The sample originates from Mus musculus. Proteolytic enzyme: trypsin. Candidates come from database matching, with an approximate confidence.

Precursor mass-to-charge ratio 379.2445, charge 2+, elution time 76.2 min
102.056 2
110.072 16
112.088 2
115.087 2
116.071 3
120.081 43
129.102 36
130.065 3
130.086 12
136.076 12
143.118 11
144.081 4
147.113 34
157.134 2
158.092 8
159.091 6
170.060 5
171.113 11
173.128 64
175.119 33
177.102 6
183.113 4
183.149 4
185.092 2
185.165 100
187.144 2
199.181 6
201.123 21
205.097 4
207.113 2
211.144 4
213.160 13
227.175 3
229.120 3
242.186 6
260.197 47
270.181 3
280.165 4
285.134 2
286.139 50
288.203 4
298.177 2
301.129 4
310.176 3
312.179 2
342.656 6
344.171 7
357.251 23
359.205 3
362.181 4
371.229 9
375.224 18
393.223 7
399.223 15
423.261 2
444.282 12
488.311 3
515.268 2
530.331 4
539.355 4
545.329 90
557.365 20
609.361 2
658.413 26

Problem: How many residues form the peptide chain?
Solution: The peptide has 7 residues.

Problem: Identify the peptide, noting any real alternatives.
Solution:
1. VIGIDLK | 0.99

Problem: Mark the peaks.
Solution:
- 129.102: y1-H2O
- 130.086: y1-NH3
- 143.118: internal IG-CO
- 147.113: y1
- 171.113: internal IG
- 185.165: a2
- 201.123: internal ID-CO
- 213.160: b2
- 229.120: internal ID
- 242.186: a3
- 260.197: y2
- 270.181: b3
- 286.139: internal GID
- 375.224: y3
- 399.223: internal IGID
- 488.311: y4
- 545.329: y5
- 658.413: y6